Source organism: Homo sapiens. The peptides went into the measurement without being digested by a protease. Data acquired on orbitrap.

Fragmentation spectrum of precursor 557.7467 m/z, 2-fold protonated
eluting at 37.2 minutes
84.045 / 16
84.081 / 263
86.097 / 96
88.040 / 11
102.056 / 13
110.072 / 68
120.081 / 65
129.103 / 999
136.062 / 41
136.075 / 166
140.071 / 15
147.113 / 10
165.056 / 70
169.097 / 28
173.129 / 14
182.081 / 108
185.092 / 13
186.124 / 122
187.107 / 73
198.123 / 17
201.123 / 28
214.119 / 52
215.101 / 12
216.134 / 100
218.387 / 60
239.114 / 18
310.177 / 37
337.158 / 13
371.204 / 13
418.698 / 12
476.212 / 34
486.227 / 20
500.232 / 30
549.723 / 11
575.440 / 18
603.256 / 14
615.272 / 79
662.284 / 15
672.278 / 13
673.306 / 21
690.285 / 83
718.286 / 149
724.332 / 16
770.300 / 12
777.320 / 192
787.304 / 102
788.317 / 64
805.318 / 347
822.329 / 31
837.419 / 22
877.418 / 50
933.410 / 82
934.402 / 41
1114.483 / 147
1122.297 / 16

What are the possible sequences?
DVRDECSKY
How sure: secure, 99%

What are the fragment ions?
805.318 b(7); 84.081 imm(K-NH3); 777.320 a(7); 136.075 imm(Y); 718.286 b(6); 1114.483 precursor; 182.081 y(1); 787.304 b(7)-H2O; 690.285 a(6); 933.410 b(8); 615.272 b(5); 187.107 a(2); 310.177 y(2); 500.232 y(8)++; 486.227 b(4); 84.045 imm(E-H2O); 371.204 b(3); 102.056 imm(E); 215.101 b(2); 88.040 a(1)

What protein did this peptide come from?
Splicing factor U2AF 65 kDa subunit (U2AF2, P26368), residues 401 to 409.